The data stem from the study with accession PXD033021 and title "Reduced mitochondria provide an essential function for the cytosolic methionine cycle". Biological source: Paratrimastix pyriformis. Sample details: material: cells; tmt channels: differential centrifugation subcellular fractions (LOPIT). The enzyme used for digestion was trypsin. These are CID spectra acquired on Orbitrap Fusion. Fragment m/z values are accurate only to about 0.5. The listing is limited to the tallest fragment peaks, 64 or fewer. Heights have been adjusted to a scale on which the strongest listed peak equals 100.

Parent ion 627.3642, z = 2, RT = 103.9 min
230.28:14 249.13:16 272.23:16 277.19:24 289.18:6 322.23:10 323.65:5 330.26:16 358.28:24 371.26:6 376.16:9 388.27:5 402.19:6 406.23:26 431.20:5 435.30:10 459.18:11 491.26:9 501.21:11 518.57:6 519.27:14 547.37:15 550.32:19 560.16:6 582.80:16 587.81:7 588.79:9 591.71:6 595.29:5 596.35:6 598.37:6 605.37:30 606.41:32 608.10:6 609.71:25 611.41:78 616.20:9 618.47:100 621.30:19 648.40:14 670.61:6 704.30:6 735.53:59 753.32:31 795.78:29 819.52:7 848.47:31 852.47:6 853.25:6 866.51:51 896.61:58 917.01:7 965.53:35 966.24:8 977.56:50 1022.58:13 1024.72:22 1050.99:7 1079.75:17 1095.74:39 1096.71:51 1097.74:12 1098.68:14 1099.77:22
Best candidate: [+229.1629]-QTFFLVGGR
Confidence: 0.99
Modifications: a TMT 6/10/11-plex tag on the N-terminus | Bonds covered: 8 of 8 | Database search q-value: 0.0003 | Organism: Paratrimastix pyriformis | Precursor neutral mass: 1252.714 Da | Stretches of unproven order: none
Peak labels: y3-17 272.23, y3 289.18, a1 330.26, b1 358.28, y4-17 371.26, y4 388.27, a2 431.20, b2 459.18, y5 501.21, b3 606.41, precursor-18^2+ 618.47, y6 648.40, b4-18 735.53, b4 753.32, b5-18 848.47, b5 866.51, y8 896.61, b6 965.53, b7 1022.58, b8 1079.75